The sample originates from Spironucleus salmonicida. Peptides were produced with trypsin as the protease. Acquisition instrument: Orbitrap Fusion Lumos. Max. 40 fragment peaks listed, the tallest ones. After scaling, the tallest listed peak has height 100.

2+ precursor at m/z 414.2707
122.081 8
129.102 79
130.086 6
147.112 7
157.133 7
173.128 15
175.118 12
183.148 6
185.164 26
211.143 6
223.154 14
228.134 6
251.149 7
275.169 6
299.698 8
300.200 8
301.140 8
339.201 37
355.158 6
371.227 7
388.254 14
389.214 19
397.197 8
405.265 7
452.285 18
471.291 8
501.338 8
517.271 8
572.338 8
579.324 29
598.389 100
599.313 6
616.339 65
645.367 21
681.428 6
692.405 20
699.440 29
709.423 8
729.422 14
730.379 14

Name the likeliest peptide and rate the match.
KTPLQLK
P(correct): 0.99

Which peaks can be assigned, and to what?
y1-18 129.10 | y1-17 130.09 | y1 147.11 | y5^2 299.70 | internal PLQ 339.20 | y3-17 371.23 | y3 388.25 | prec-18^2 405.27 | internal PLQL 452.29 | y4 501.34 | y5 598.39 | b6 681.43 | y6 699.44